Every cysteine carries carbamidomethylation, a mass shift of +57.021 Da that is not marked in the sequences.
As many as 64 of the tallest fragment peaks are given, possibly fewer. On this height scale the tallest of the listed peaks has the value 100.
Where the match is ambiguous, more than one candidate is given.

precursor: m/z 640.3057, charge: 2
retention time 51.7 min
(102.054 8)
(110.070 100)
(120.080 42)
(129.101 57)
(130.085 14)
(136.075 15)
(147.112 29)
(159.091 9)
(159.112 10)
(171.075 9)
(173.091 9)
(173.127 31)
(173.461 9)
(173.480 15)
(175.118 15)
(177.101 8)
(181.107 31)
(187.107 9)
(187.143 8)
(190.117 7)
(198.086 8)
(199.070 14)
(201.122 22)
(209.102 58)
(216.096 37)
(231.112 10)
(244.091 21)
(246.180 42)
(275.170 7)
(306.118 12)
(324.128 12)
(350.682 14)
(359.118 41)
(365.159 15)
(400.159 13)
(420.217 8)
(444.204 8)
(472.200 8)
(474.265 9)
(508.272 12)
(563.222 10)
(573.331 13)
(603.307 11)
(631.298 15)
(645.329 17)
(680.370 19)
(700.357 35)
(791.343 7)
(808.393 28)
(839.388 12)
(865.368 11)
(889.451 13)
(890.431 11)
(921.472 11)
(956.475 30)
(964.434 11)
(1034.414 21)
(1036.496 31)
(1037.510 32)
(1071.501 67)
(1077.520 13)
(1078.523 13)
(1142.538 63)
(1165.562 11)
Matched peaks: imm H (110.07), y9 (1071.50), y10 (1142.54), b2 (209.10), imm F (120.08), a2 (181.11), y8 (956.48), y6 (680.37), y1 (175.12), p-H2O^2 (631.30), b3 (324.13), b3-H2O (306.12), y4 (420.22), imm E (102.05)
Candidate sequences:
- HADFEFISGTR, confident
Mods: none; Monoisotopic mass: 1278.5993 Da; Precursor mass error: -1.9 ppm; Taxon: Labeo rohita; Observed mass: 1278.597 Da; Residues whose order the peaks leave open: F4-E5, F6-I7, S8-T10

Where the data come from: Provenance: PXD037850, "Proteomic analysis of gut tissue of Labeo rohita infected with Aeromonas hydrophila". Source organism: Labeo rohita. The sample: material: intestine tissue; treatment: vehicle (PBS injection); time: 48 hours post infection. The digesting enzyme was trypsin. Spectra were acquired by HCD fragmentation; the instrument was Orbitrap Fusion.